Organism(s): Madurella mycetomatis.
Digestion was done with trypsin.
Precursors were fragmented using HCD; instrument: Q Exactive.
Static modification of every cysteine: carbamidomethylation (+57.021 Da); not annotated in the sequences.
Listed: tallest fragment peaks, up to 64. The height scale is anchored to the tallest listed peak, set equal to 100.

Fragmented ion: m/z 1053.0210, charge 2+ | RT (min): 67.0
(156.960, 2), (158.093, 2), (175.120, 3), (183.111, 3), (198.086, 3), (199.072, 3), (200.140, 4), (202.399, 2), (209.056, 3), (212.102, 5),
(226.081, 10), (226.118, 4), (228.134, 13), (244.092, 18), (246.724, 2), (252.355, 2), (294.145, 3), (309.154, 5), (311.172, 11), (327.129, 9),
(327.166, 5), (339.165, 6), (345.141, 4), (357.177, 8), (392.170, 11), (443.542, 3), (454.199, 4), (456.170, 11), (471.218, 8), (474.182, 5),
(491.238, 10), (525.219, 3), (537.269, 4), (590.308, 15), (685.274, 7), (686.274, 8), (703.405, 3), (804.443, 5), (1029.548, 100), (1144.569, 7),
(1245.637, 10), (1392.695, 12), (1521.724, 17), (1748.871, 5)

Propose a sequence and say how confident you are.
ENINIEFTDPQTIVVCGR
ID confidence: 0.99
Other possibilities: none in contention

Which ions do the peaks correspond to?
158.093 (y1-NH3), 175.120 (y1), 200.140 (int. NI-CO), 226.081 (b2-H2O), 226.118 (int. PQ), 228.134 (int. NI), 244.092 (b2), 309.154 (int. PQT-H2O), 327.166 (int. PQT), 339.165 (b3-H2O), 357.177 (b3), 392.170 (y3), 454.199 (b4-NH3), 471.218 (b4), 491.238 (y4), 590.308 (y5), 804.443 (y7), 1029.548 (y9), 1144.569 (y10), 1245.637 (y11), 1392.695 (y12), 1521.724 (y13), 1748.871 (y15)

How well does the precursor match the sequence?
The m/z should be 1053.0202 in theory, so the error is +0.7 ppm.